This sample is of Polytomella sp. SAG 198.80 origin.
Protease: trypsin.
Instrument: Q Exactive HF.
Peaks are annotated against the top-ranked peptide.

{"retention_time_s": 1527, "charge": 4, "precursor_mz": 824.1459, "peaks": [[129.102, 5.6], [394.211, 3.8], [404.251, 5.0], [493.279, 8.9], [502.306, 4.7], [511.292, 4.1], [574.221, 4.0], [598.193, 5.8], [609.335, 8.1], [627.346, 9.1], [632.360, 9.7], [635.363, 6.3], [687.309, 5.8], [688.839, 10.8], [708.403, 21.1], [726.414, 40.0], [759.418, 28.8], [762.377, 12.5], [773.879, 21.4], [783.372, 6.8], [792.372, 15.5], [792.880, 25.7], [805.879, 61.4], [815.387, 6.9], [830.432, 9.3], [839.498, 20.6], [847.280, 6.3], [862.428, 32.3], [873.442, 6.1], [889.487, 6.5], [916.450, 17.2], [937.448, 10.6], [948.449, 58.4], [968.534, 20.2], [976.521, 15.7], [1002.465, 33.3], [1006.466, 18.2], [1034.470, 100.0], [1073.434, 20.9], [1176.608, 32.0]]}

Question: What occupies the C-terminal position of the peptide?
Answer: The residue is lysine (K).

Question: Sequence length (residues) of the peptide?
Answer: Number of residues: 31.

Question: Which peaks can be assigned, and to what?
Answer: y3 +KEK (404.25), y5 +EV (632.36), y7 +KE (889.49), y8 +S (976.52), y10 +AE (1176.61), y12++ +AE (688.84), y13++ +M(ox) (762.38), y14++ +S (805.88), y15++ +I (862.43), y17++ +GD (948.45), y19++ +GD (1034.47), b7 (627.35), b8 +V (726.41), b9 +I (839.50), b10 +E (968.53), y1-H2O (129.10), y14-CH4SO++ (773.88), y17-CH4SO++ (916.45), y19-CH4SO++ (1002.47), b7-H2O (609.34), b8-H2O (708.40)

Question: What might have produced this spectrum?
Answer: SKPAAATVIEEEGDGDISM(ox)AEAESKEEVKEK
How sure: 99%
Other contenders: -